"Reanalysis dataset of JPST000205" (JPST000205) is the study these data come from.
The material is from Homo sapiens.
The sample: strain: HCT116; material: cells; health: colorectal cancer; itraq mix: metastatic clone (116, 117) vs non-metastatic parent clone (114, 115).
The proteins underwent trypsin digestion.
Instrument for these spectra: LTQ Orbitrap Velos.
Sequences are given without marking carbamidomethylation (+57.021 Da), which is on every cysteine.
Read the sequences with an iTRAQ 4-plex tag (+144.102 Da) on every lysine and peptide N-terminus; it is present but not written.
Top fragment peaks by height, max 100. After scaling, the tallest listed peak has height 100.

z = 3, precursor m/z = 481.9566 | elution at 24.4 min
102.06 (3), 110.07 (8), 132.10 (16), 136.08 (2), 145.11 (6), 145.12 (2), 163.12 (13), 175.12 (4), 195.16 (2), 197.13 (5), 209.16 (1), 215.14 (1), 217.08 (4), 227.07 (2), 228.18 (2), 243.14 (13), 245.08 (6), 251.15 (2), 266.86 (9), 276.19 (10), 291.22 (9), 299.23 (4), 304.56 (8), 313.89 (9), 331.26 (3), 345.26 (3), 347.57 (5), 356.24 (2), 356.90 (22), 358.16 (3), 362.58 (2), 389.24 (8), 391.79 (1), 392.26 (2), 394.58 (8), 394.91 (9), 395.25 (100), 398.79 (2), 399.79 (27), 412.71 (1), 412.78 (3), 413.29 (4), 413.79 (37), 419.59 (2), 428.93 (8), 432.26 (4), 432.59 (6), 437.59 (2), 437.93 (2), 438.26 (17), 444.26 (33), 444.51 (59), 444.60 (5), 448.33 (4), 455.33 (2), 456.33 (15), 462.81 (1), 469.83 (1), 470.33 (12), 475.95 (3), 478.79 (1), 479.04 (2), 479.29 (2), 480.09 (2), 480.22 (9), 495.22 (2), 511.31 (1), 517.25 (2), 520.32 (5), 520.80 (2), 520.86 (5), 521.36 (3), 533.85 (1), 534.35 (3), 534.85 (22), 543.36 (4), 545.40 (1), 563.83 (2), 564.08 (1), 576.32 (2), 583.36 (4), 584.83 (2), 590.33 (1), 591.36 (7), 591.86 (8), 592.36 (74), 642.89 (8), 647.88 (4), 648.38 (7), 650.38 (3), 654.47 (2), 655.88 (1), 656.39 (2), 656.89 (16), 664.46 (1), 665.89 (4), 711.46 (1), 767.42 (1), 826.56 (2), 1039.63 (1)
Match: KKHLEDEL
How sure: 0.99
PTMs: only the fixed ones; Elemental formula: C56[13C]9H110N15[15N]3O18; Calculated mass: 1442.8458 Da; Intensity explained: 30%; Bond coverage: 7 of 7; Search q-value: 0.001; Species: Homo sapiens; Measured neutral mass: 1442.848 Da; Stretches of unproven order: none
Assignments:
* 132.10 = y1
* 209.16 = b1^2
* 345.26 = b2^2
* 826.56 = b3
* 413.79 = b3^2
* 470.33 = b4^2
* 534.85 = b5^2
* 592.36 = b6^2
* 656.89 = b7^2
* 243.14 = y2-18
* 358.16 = y3-18
* 583.36 = b6-18^2
* 647.88 = b7-18^2
* 648.38 = b7-17^2
* 475.95 = prec-18^3
* 495.22 = internal HLED
* 102.06 = imm E
* 110.07 = imm H
* 145.11 = intact tag